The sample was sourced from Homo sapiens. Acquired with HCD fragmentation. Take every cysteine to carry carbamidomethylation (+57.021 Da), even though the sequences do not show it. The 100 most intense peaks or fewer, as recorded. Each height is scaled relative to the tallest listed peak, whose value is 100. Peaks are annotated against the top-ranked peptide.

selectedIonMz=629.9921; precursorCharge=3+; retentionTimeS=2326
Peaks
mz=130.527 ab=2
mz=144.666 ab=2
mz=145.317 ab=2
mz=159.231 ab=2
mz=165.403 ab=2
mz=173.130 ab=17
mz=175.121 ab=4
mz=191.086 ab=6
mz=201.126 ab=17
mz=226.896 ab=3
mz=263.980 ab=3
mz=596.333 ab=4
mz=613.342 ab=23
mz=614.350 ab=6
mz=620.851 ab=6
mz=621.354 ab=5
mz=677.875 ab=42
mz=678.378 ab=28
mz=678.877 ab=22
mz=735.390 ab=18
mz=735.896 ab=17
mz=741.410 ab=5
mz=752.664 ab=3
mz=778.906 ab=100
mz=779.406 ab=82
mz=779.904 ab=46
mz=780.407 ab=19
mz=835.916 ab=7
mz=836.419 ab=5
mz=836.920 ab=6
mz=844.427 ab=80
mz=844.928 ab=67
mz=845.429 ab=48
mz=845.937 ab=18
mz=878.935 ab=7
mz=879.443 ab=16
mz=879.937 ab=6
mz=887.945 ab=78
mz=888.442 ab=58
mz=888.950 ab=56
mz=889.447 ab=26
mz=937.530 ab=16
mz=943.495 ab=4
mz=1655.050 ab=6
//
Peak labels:
175.121  y1
613.342  y5
741.410  y6
937.530  y8
620.851  y10 2+
677.875  y11 2+
735.390  y12 2+
778.906  y13 2+
844.427  y14 2+
887.945  y15 2+
201.126  b2
835.916  y14-NH3 2+
878.935  y15-H2O 2+
173.130  a2
614.350  y5 13C
621.354  y10 2+ 13C
678.378  y11 2+ 13C
678.877  y11 2+ 13C2
735.896  y12 2+ 13C
779.406  y13 2+ 13C
779.904  y13 2+ 13C2
780.407  y13 2+ 13C3
836.419  y14-NH3 2+ 13C
836.920  y14-NH3 2+ 13C2
844.928  y14 2+ 13C
845.429  y14 2+ 13C2
845.937  y14 2+ 13C3
888.442  y15 2+ 13C
888.950  y15 2+ 13C2
889.447  y15 2+ 13C3
Assignment: LSMSDNFRPVQPLNNR
Chance of being right: 99%
Mods: none | Precursor mass error: +6.5 ppm | Cleavages seen: 10 of 15 | Protein match: Carbonic anhydrase-related protein 10 (CA10, Q9NS85) | Species: Homo sapiens | Neutral mass: 1886.954 Da